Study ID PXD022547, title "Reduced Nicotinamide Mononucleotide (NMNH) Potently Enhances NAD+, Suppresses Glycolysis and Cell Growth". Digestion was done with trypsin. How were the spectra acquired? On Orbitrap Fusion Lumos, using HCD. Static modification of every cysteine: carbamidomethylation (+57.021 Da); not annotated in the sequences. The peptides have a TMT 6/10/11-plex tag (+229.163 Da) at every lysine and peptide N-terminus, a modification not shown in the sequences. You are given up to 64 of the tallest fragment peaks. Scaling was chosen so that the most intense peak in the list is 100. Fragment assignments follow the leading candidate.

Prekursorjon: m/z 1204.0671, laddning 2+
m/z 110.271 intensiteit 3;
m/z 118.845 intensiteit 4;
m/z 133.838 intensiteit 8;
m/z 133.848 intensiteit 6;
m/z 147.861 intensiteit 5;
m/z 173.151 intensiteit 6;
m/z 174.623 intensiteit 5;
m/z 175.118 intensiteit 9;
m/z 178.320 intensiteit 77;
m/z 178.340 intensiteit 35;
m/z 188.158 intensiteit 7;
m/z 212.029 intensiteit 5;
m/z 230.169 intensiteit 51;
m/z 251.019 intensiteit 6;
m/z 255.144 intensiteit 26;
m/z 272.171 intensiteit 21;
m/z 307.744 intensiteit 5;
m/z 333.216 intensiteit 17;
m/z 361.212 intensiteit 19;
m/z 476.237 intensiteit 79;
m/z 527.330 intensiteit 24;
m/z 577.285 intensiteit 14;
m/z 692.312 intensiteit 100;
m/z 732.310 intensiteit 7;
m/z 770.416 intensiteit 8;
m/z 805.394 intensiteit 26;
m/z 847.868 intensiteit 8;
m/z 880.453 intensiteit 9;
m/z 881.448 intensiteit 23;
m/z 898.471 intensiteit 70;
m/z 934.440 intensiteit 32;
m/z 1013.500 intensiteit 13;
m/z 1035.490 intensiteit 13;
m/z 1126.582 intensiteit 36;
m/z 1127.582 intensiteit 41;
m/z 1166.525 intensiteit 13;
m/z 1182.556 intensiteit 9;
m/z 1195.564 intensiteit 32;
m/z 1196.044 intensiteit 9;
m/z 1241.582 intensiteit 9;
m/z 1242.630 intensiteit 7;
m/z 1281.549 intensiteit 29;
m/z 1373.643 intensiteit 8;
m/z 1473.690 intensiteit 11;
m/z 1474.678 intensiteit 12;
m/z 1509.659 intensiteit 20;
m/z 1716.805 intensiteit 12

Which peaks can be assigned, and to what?
175.118 = y1 | 272.171 = y2 | 527.330 = y5 | 770.416 = y8 | 898.471 = y9 | 1013.500 = y10 | 1126.582 = y11 | 1473.690 = y14 | 361.212 = b1 | 476.237 = b2 | 577.285 = b3 | 692.312 = b4 | 805.394 = b5 | 934.440 = b6 | 1035.490 = b7 | 1166.525 = b8 | 1281.549 = b9 | 1509.659 = b11 | 255.144 = y2-17 | 880.453 = y9-18 | 881.448 = y9-17 | 333.216 = a1 | 1195.564 = precursor-17^2+ | 230.169 = cleaved tag | 1127.582 = y11 isotope

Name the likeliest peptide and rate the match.
#1 MDTDLETMDLDQGGEALAPR, near certain